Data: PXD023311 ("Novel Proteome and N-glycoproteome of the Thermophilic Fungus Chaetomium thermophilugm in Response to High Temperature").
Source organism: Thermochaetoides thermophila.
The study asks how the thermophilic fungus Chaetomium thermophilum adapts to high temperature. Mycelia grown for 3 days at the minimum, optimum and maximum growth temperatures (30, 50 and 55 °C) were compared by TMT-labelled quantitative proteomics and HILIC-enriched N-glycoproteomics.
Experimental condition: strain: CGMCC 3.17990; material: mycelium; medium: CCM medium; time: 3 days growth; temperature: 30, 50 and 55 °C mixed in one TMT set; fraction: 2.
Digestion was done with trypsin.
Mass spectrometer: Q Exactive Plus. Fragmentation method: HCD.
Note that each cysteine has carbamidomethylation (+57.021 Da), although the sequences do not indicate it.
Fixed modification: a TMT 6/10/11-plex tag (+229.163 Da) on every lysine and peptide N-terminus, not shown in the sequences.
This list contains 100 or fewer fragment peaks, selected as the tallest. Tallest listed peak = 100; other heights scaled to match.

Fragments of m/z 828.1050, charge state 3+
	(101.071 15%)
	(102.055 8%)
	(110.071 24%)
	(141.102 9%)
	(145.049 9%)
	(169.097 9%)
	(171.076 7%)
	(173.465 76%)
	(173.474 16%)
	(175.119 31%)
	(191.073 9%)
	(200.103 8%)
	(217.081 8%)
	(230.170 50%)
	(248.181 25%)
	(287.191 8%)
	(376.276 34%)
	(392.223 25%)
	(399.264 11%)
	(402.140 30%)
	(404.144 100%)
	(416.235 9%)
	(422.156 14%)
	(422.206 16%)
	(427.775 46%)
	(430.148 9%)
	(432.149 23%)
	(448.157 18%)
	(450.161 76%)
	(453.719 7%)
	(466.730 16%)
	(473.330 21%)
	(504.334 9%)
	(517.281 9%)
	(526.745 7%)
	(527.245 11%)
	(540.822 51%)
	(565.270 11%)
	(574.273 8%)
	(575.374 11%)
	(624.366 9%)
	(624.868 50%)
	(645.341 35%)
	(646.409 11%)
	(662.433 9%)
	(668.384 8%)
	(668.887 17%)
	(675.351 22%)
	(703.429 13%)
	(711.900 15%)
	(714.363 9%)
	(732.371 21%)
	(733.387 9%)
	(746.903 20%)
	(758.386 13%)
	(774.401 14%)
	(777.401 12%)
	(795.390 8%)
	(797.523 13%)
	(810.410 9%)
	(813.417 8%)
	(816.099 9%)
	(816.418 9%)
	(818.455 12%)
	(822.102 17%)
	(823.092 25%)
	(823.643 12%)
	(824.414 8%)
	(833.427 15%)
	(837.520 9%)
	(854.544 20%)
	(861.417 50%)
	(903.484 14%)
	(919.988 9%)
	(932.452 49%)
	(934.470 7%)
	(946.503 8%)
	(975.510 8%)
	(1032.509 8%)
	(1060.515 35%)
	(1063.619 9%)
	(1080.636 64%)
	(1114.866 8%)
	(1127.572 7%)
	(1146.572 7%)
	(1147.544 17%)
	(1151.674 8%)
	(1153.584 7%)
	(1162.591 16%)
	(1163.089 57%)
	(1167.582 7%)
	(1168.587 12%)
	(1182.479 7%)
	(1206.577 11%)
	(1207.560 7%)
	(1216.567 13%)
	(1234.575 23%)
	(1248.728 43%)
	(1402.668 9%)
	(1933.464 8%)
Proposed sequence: GETQSEAQSSPAPEGPPAKR, high
Modifications: only the fixed ones
Chemical formula: C99[13C]8H174N28[15N]2O37
Mass error: +2.7 ppm
Bond coverage: 15 of 19
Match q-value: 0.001
Organism: Chaetomium thermophilum
Measured neutral mass: 2481.293 Da
Fragment assignments: y8+ at 1080.64; y8++ at 540.82; intact tag at 230.17; y10++ at 624.87; b6+ at 861.42; b7+ at 932.45; y6++ at 427.78; y10+ at 1248.73; b4+ at 645.34; b8+ at 1060.52; y1+ at 175.12; b10+ at 1234.58; b5+ at 732.37; y6+ at 854.54; precursor-H2O+++ at 822.10; b9+ at 1147.54; y12++ at 711.90; imm. Q at 101.07; y5+ at 797.52; b10-H2O+ at 1216.57; a10+ at 1206.58; y5++ at 399.26; y6-NH3+ at 837.52; b5-H2O+ at 714.36; y8-NH3+ at 1063.62; b12+ at 1402.67; b2+ at 416.24; b3+ at 517.28; y11++ at 668.38; y9+ at 1151.67; b1+ at 287.19; imm. E at 102.06